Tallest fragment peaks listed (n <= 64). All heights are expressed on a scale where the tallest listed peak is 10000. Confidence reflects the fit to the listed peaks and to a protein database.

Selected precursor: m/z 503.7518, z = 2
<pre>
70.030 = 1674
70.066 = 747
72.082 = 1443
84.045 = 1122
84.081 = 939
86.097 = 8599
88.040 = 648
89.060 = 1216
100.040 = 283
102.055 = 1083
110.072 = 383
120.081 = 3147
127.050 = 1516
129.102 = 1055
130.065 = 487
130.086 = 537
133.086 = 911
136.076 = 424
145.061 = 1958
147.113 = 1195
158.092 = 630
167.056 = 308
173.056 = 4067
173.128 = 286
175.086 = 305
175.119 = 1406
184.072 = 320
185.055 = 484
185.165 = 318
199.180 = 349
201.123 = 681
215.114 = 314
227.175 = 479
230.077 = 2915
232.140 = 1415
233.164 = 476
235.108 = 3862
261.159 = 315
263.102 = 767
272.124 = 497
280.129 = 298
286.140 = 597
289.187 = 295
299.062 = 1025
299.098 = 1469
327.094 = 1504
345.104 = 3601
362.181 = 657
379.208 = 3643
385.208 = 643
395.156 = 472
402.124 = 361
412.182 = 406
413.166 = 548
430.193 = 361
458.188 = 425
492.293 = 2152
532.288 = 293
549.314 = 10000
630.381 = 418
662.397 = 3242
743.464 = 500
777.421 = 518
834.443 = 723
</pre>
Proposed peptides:
1. N[Deamidated]GGDLGLFGR (very strong)
PTMs: deamidation on N1; Chemical formula: C43H67N13O15; Theoretical neutral mass: 1005.4880 Da; Mass error: +1.1 ppm; Explained intensity: 64%; Bonds covered: 8 of 9; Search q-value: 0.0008; Neutral mass: 1005.489 Da
Explained peaks:
175.119 → y1 +R
232.140 → y2 +G
379.208 → y3 +F
492.293 → y4 +L
549.314 → y5 +G
662.397 → y6 +L
777.421 → y7 +D
834.443 → y8 +G
173.056 → b2 +N[Deamidated]G
230.077 → b3 +G
345.104 → b4 +D
458.188 → b5 +L
158.092 → y1-NH3
215.114 → y2-NH3
362.181 → y3-NH3
532.288 → y5-NH3
327.094 → b4-H2O
88.040 → a1
145.061 → a2
430.193 → a5
233.164 → int LF-CO
261.159 → int LF
286.140 → int GDL
86.097 → imm. L/I
120.081 → imm. F

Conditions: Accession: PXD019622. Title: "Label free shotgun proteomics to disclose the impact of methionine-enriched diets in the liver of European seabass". The sample was taken from Dicentrarchus labrax. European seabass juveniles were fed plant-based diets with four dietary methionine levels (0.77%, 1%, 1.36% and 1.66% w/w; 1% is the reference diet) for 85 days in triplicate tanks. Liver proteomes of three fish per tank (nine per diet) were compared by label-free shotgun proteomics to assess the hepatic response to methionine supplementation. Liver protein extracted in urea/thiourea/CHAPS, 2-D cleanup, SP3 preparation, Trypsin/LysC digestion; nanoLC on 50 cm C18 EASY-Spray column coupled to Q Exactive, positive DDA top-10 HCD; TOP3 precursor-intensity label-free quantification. Recorded for this sample: material: liver; time: 85 days of feeding. Proteolysis: trypsin. Mass spectrometer: Q Exactive.